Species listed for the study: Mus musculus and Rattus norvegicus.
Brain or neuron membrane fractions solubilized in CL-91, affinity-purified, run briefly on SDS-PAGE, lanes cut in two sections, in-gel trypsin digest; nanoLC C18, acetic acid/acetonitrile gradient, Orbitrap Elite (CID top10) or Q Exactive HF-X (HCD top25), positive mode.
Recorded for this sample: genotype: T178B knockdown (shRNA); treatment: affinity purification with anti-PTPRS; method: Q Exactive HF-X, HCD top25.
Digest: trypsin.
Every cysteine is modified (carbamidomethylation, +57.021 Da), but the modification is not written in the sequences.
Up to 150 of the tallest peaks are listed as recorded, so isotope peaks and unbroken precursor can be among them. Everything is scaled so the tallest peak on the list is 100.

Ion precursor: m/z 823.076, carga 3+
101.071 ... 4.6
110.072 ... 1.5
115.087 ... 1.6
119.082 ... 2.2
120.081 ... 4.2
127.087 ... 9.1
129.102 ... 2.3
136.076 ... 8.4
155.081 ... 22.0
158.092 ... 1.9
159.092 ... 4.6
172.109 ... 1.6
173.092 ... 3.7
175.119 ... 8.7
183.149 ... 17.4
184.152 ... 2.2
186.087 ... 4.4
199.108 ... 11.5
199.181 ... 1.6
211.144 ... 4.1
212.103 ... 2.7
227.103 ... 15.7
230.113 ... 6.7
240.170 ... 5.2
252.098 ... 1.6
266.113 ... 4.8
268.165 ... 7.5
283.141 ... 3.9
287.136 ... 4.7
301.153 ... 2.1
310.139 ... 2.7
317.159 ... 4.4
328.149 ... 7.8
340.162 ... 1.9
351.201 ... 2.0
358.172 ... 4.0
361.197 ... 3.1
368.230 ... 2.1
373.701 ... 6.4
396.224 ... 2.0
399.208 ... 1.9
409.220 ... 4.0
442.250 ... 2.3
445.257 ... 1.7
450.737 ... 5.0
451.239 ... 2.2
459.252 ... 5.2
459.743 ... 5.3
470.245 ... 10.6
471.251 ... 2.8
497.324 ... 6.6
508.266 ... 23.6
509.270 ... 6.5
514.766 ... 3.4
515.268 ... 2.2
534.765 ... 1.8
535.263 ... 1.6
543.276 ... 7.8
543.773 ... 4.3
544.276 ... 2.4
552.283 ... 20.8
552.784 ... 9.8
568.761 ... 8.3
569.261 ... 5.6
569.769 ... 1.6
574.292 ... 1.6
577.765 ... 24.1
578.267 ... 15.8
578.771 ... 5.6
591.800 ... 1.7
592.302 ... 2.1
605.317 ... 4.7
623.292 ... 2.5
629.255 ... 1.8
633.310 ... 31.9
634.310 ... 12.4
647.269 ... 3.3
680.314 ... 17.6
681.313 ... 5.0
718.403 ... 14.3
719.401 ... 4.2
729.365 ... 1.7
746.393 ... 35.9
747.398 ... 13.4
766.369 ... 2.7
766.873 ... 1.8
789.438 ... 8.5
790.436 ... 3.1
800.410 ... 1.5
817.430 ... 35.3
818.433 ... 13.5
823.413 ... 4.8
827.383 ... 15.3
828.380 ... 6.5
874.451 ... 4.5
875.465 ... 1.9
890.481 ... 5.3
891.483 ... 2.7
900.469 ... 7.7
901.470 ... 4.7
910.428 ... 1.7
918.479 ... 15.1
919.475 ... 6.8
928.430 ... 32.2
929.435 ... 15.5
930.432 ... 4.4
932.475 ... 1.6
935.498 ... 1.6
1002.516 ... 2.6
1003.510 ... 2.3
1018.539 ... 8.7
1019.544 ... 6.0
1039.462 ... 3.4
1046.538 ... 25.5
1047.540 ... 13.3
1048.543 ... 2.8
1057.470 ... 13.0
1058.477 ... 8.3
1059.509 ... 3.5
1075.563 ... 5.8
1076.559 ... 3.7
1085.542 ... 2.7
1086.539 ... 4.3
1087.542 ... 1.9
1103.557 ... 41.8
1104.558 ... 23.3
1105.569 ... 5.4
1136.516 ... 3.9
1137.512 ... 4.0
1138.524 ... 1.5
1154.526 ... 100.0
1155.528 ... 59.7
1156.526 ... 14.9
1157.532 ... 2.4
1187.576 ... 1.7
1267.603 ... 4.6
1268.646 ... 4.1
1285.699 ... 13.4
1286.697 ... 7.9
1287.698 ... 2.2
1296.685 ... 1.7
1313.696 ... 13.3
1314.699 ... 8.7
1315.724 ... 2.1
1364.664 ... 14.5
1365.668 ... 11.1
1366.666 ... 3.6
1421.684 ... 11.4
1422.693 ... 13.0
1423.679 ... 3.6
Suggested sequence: RQNAYIATQGPLPETFGDFWR 99%
Elemental formula: C113H163N31O32
Calculated mass: 2466.2080 Da
Share of listed intensity explained: 93%
Cleavages seen: 18 of 20
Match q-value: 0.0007
Measured neutral mass: 2466.206 Da
Order not shown by the fragments: R1-N3
Peak assignments: imm. Q at 101.071, imm. F at 120.081, int GP-28 at 127.087, imm. Y at 136.076, int GP at 155.081, y1-17 at 158.092, imm. W at 159.092, int AT at 173.092, y1 at 175.119, int PL-28 at 183.149, int PL-28 iso1 at 184.152, int NA at 186.087, int PE-28 at 199.108, int PL at 211.144, int TQ-18 at 212.103, int PE at 227.103, int TQ at 230.113, int GPL at 268.165, int QGP at 283.141, int TQG at 287.136, int ATQ at 301.153, int PET-18 at 310.139, b5^2 at 317.159, int PET at 328.149, int ATQG at 358.172, y2 at 361.197, b6^2 at 373.701, int QGPL at 396.224, b3 at 399.208, b7^2 at 409.220, a4 at 442.250, b8-18^2 at 450.737, b8-18^2 iso1 at 451.239, b8^2 at 459.743, b4 at 470.245, b4 iso1 at 471.251, y3 at 508.266, y3 iso1 at 509.270, b9-18^2 at 514.766, b9-18^2 iso1 at 515.268, b10-18^2 at 543.276, b10-18^2 iso1 at 543.773, b10-18^2 iso2 at 544.276, b10^2 at 552.283, b10^2 iso1 at 552.784, y9-18^2 at 568.761, y9-18^2 iso1 at 569.261, y9^2 at 577.765, y9^2 iso1 at 578.267, y9^2 iso2 at 578.771, b11-18^2 at 591.800, b11-17^2 at 592.302, a5 at 605.317, y4 at 623.292, b5 at 633.310, b5 iso1 at 634.310, int PETFGD at 647.269, y5 at 680.314, y5 iso1 at 681.313, a6 at 718.403, a6 iso1 at 719.401, b6-17 at 729.365, b6 at 746.393, b6 iso1 at 747.398, y13-18^2 at 766.369, y13-18^2 iso1 at 766.873, a7 at 789.438, a7 iso1 at 790.436, b7-17 at 800.410, b7 at 817.430, b7 iso1 at 818.433, y6 at 827.383, y6 iso1 at 828.380, a8 at 890.481, a8 iso1 at 891.483, b8-18 at 900.469, b8-18 iso1 at 901.470, y7-18 at 910.428, b8 at 918.479, b8 iso1 at 919.475, y7 at 928.430, y7 iso1 at 929.435, y7 iso2 at 930.432, a9 at 1018.539, a9 iso1 at 1019.544, y8-18 at 1039.462, b9 at 1046.538, b9 iso1 at 1047.540, b9 iso2 at 1048.543, y8 at 1057.470, y8 iso1 at 1058.477, a10 at 1075.563, a10 iso1 at 1076.559, b10-18 at 1085.542, b10-17 at 1086.539, b10-17 iso1 at 1087.542, b10 at 1103.557, b10 iso1 at 1104.558, b10 iso2 at 1105.569, y9-18 at 1136.516, y9-18 iso1 at 1137.512, y9-18 iso2 at 1138.524, y9 at 1154.526, y9 iso1 at 1155.528, y9 iso2 at 1156.526, y9 iso3 at 1157.532, y10 at 1267.603, a12 at 1285.699, a12 iso1 at 1286.697, a12 iso2 at 1287.698, b12 at 1313.696, b12 iso1 at 1314.699, y11 at 1364.664, y11 iso1 at 1365.668, y11 iso2 at 1366.666, y12 at 1421.684, y12 iso1 at 1422.693